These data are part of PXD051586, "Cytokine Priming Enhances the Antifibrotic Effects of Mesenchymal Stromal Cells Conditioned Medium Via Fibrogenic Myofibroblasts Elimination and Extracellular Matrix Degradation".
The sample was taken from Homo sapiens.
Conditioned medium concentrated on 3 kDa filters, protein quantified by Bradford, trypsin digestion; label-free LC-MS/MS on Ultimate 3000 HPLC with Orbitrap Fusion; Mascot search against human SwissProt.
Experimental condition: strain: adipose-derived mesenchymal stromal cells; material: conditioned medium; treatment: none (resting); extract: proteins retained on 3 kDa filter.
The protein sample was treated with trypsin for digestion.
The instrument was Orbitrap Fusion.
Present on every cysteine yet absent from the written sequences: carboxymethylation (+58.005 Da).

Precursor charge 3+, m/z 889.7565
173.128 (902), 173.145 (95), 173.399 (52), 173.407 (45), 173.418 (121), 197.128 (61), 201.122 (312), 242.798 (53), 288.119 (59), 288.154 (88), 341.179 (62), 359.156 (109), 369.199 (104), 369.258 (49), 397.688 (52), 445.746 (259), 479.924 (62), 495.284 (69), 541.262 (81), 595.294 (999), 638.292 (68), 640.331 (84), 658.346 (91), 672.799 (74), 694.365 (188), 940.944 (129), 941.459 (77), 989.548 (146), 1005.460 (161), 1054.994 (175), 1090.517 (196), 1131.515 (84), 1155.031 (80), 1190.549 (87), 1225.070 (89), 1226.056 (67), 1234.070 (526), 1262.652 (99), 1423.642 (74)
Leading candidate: TVSAEAVESQELCGSEVPVVPEHGR
ID confidence: 0.99
Other possibilities: none
PTMs: only the fixed ones
Elemental formula: C111H179N31O43S
Cleavages seen: 15 of 24
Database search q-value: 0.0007
From protein: Alpha-2-macroglobulin (A2M, Q7SIH1)
Protein's organism: Bos taurus
Specificity: one end was not made by the enzyme
Stretches of unproven order: T1-V2, S9-E11, G14-E16, P18-V19, P21-E22, H23-R25
Assignments: a2 (173.128) | internal VP (197.128) | b2 (201.122) | internal SAE (288.119) | b3 (288.154) | b4-H2O (341.179) | internal SAEA (359.156) | y3 (369.199) | y8^2 (445.746) | y9^2 (495.284) | b6-H2O (541.262) | y5 (595.294) | b7-H2O (640.331) | b7 (658.346) | y6 (694.365) | y17^2 (940.944) | y9 (989.548) | y18^2 (1005.460) | y19^2 (1054.994) | y20^2 (1090.517) | b11 (1131.515) | y21^2 (1155.031) | y22^2 (1190.549) | y23-H2O^2 (1225.070) | y23^2 (1234.070) | y12 (1262.652) | y13 (1423.642)